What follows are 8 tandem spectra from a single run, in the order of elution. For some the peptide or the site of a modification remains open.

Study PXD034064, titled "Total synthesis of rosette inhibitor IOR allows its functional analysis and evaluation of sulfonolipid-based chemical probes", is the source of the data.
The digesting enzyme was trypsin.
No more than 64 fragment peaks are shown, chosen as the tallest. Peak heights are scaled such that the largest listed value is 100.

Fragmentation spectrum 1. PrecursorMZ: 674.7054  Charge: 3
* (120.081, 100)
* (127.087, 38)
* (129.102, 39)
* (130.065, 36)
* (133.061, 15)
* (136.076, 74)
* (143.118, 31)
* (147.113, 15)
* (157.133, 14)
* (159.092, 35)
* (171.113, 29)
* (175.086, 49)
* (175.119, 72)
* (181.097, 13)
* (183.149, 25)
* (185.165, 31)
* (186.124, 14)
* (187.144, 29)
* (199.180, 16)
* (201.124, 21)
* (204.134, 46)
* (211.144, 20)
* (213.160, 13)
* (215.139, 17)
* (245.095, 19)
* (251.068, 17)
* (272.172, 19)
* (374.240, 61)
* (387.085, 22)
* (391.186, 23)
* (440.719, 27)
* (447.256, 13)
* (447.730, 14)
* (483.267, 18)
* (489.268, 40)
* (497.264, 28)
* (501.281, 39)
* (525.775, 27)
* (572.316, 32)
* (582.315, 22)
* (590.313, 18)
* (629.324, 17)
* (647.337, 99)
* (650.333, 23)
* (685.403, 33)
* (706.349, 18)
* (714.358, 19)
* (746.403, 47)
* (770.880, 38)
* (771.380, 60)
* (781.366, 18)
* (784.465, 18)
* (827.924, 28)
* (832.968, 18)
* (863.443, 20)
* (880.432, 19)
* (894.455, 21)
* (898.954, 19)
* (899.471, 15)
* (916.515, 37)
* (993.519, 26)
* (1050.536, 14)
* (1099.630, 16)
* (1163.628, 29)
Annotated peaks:
y1 147.113
y2 204.134
y4 374.240
y5 489.268
y6 590.313
y7 647.337
y8 746.403
y10 916.515
y17^2 832.968
b2 211.144
b8 894.455
b8^2 447.730
b9 993.519
b9^2 497.264
b11 1163.628
b11^2 582.315
y1-18 129.102
y2-18 186.124
y7-18 629.324
b11-64 1099.630
a2 183.149
Proposed sequence: LPM[Oxidation]PRPGEVLGLVGTN[Deamidated]GIGK
Posterior probability: 95%
Modifications: oxidation on M3 and deamidation on N16
Cleavages seen: 13 of 19
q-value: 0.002

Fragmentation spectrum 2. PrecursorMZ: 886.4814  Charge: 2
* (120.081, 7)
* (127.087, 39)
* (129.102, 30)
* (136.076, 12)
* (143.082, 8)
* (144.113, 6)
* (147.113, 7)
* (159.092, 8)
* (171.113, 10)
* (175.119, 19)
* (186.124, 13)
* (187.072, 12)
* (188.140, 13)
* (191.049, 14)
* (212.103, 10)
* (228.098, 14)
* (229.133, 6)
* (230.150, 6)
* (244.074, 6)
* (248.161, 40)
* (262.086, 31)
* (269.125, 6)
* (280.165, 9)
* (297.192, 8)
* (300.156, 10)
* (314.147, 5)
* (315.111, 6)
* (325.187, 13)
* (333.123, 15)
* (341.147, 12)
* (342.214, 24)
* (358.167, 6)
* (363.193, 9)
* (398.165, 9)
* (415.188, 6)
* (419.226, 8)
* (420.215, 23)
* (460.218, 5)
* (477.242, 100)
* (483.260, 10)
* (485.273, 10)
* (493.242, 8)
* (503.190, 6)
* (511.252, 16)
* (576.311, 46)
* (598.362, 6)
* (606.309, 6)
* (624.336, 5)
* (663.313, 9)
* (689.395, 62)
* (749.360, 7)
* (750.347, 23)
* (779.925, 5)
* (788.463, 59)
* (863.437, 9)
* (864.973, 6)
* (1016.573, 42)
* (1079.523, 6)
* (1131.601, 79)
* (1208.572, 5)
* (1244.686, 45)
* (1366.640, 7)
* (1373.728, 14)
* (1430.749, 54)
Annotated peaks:
y1 175.119
y5 477.242
y6 576.311
y7 689.395
y8 788.463
y10 1016.573
y11 1131.601
y12 1244.686
y13 1373.728
y14 1430.749
b2 171.113
b3 342.214
y5-17 460.218
b3-17 325.187
b5-17 511.252
b6-17 624.336
GE internal 187.072
GEI internal 300.156
Proposed sequence: LGK[Carbamyl]GEIDEVVLVGGSTR
Posterior probability: 90%
Modifications: carbamylation on K3
Cleavages seen: 11 of 16

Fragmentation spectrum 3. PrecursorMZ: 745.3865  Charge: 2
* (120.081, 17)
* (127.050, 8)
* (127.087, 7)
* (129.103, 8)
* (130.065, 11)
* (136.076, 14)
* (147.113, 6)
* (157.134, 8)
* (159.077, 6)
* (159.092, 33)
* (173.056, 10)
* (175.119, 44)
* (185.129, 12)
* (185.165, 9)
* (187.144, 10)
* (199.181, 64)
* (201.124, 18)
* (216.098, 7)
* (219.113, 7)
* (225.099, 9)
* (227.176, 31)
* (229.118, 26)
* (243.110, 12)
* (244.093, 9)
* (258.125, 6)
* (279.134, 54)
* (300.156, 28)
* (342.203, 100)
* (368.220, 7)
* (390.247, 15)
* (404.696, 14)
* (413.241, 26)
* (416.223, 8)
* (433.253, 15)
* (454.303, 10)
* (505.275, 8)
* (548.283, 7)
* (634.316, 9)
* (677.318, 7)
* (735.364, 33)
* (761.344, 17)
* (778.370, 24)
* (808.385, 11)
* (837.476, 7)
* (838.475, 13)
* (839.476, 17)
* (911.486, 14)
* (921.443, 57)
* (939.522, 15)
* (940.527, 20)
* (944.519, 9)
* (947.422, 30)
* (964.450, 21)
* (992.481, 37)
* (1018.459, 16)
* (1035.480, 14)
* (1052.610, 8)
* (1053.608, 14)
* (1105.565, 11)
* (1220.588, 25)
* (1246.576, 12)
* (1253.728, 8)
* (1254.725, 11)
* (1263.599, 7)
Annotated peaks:
y1 175.119
y3 433.253
y4 548.283
y5 677.318
y6 778.370
y7 964.450
y8 1035.480
y10 1263.599
b2 227.176
b3 342.203
y3-17 416.223
y6-17 761.344
y7-17 947.422
y8-17 1018.459
y10-17 1246.576
a2 199.181
DLA internal 300.156
LDLA internal 413.241
Imm-W 159.092
Proposed sequence: ILDLAWTEDSK[Carbamyl]R
Posterior probability: 85%
Other candidates: none of these (confidence 15%)
Modifications: carbamylation on K11
Cleavages seen: 9 of 11
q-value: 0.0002

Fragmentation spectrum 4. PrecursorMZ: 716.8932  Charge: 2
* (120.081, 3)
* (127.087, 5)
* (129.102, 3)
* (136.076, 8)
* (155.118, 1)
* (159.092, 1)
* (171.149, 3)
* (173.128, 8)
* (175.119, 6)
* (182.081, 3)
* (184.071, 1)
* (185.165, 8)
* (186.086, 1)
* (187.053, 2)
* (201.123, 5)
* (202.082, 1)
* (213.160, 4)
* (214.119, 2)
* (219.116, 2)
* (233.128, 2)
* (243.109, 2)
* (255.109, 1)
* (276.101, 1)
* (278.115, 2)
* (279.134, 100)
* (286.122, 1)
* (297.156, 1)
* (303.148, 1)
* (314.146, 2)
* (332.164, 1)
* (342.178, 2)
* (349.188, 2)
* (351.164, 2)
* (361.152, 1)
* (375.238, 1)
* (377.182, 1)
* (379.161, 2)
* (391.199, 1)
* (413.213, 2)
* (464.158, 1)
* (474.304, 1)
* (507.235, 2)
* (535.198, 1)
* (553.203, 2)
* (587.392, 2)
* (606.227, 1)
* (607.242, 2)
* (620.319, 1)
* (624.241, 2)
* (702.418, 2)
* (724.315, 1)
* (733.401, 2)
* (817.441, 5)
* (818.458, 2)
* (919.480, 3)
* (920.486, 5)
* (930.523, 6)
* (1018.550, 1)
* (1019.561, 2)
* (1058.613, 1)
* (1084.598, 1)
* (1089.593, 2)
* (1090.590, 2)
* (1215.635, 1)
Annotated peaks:
y1 175.119
y5 507.235
y6 620.319
y7 733.401
y8 919.480
y9 1018.550
y10 1089.593
b2 214.119
b3 342.178
b4 413.213
Imm-W 159.092
y8 iso1 920.486
y9 iso1 1019.561
y10 iso1 1090.590
Proposed sequence: VNQAVWLICTGAR with an M+2 precursor
Posterior probability: 85%
Other candidates: none of these (confidence 15%)

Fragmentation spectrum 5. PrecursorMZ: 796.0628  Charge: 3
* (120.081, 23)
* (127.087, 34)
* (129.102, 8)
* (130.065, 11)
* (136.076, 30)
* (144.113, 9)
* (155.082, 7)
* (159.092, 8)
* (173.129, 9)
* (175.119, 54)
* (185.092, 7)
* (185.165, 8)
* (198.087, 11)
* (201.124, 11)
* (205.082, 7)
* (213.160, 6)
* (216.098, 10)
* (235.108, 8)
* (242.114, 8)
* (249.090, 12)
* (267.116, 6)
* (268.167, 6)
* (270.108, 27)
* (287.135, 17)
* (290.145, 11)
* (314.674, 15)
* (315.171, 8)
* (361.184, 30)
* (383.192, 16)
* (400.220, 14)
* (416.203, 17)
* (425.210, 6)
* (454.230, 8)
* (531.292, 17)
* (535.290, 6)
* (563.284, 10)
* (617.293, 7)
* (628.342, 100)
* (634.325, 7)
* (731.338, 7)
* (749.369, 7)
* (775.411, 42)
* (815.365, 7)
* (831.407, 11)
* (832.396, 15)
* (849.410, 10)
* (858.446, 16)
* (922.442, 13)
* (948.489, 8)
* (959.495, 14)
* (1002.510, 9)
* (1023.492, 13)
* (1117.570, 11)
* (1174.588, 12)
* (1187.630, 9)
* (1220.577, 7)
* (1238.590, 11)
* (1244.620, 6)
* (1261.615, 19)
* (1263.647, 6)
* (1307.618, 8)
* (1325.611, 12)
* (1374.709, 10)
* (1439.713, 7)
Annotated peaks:
y1 175.119
y2 290.145
y3 361.184
y5 531.292
y6 628.342
y6^2 314.674
y7 775.411
y8 922.442
y9 1023.492
y12 1238.590
y13 1325.611
b2 287.135
b3 400.220
b4 563.284
b5 634.325
b7 849.410
b7^2 425.210
b8 948.489
y8-64 858.446
y9-64 959.495
y11-64 1117.570
y12-64 1174.588
y12-18 1220.577
y13-64 1261.615
y13-18 1307.618
y14-64 1374.709
b2-17 270.108
b3-17 383.192
b5-17 617.293
b6-17 731.338
b7-18 831.407
b7-17 832.396
b7-18^2 416.203
b12-18 1244.620
a1 144.113
a4 535.290
PG-28 internal 127.087
PG internal 155.082
TV-28 internal 173.129
VL-28 internal 185.165
NT-18 internal 198.087
TV internal 201.124
VL internal 213.160
NT internal 216.098
YA internal 235.108
TM[Oxidation] internal 249.090
PGI internal 268.167
PGIAD internal 454.230
Imm-F 120.081
Imm-Y 136.076
Proposed sequence: K[Carbamyl]DLYANTVLSGGTTM[Oxidation]FPGIADR
Posterior probability: 45%
Other candidates: [Carbamyl]-KDLYANTVLSGGTTM[Oxidation]FPGIADR (confidence 45%)

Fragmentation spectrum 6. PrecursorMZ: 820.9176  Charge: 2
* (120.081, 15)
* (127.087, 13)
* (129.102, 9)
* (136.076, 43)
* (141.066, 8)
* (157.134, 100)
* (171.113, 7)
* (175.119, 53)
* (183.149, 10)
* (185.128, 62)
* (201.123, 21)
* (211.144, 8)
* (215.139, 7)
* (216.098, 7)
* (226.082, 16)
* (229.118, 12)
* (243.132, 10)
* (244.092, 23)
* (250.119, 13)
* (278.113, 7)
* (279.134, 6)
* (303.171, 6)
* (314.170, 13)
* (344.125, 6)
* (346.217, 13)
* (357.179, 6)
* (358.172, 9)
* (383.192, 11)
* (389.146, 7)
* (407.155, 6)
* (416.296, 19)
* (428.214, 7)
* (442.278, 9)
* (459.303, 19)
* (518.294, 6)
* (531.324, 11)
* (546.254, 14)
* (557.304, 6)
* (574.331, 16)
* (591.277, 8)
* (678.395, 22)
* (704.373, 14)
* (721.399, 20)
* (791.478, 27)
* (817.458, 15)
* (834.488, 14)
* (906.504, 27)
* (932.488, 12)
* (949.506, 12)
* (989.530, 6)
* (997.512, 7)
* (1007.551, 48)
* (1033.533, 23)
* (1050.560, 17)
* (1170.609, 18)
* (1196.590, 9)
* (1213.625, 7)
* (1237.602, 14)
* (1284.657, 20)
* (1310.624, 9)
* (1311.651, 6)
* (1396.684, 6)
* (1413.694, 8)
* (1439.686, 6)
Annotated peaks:
y1 175.119
y2 346.217
y3 459.303
y4 574.331
y5 721.399
y6 834.488
y7 949.506
y8 1050.560
y9 1213.625
b2 185.128
b3 314.170
b4 428.214
b5 591.277
y3-17 442.278
y4-17 557.304
y5-17 704.373
y6-17 817.458
y7-17 932.488
y8-17 1033.533
y9-17 1196.590
y10-17 1310.624
y11-17 1439.686
a2 157.134
DL-28 internal 201.123
LE-28 internal 215.139
EN-28 internal 216.098
EN-18 internal 226.082
DL internal 229.118
LE internal 243.132
EN internal 244.092
NY-28 internal 250.119
NY internal 278.113
LEN internal 357.179
ENY-18 internal 389.146
ENY internal 407.155
Imm-F 120.081
Imm-Y 136.076
Proposed sequence: ALENYTDLFDIK[Carbamyl]R
Posterior probability: 90%
Modifications: carbamylation on K12
Cleavages seen: 11 of 12
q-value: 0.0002

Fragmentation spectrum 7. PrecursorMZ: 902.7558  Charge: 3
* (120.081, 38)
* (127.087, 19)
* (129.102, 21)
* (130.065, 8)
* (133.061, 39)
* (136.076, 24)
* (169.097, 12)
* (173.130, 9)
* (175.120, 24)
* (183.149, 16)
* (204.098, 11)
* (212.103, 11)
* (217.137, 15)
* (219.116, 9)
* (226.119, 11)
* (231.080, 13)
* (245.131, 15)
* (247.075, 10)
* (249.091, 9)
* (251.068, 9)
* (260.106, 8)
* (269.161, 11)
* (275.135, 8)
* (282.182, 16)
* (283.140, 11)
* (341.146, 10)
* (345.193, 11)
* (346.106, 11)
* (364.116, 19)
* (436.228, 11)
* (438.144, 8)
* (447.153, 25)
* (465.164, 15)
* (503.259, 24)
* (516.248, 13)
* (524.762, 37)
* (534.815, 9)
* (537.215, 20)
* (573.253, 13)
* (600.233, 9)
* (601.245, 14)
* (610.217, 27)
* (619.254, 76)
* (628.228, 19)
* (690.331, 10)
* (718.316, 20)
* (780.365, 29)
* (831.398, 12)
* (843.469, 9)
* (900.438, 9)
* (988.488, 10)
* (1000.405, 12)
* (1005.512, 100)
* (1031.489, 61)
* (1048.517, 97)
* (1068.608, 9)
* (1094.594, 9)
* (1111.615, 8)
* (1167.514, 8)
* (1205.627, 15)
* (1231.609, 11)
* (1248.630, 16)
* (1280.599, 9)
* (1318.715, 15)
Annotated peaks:
y1 175.120
y3 436.228
y4^2 283.140
y6 780.365
y8 1048.517
y8^2 524.762
y10 1248.630
b3 364.116
b4 465.164
b5 628.228
b9 1000.405
y8-17 1031.489
y8-17^2 516.248
y10-17 1231.609
b3-18 346.106
b4-18 447.153
b5-18 610.217
a5 600.233
PA internal 169.097
PAG internal 226.119
M[Oxidation]T-18 internal 231.080
MD internal 247.075
M[Oxidation]T internal 249.091
PK[Carbamyl] internal 269.161
PAGFMD internal 619.254
Imm-F 120.081
Imm-Y 136.076
Proposed sequence: TDM[Oxidation]TYPAGFMDVISIPK[Carbamyl]TNENFR
Posterior probability: 40%
Other candidates: none of these (confidence 60%)

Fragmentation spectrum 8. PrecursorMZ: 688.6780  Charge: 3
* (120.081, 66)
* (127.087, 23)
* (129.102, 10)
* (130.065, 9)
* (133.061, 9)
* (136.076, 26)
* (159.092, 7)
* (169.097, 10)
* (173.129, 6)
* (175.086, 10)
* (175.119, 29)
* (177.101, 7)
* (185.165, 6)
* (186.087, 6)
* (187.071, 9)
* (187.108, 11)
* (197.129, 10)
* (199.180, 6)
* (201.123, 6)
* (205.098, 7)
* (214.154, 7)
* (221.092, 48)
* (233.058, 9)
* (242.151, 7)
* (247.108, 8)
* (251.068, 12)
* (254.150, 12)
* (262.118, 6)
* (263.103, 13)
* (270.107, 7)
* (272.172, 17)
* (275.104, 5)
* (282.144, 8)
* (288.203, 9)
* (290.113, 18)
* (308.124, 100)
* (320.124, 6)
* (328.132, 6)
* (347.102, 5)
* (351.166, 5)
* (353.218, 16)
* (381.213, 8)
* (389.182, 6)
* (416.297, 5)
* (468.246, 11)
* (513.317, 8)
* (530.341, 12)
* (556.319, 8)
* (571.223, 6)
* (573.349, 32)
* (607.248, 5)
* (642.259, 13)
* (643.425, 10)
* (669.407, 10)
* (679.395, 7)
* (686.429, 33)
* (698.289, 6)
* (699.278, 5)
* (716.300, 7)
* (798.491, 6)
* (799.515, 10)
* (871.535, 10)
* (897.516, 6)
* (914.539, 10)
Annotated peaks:
y1 175.119
y2 288.203
y4 573.349
y5 686.429
y6 799.515
y7 914.539
b2 242.151
b7 716.300
y4-17 556.319
y5-17 669.407
y7-17 897.516
b3-17 328.132
b5-17 571.223
b6-17 642.259
b7-18 698.289
b7-17 699.278
a2 214.154
GFD internal 320.124
CEN internal 347.102
Imm-F 120.081
Proposed sequence: QLCENAGFDATDILNK[+43.0058]LR
Posterior probability: 40%
Other candidates: none of these (confidence 60%)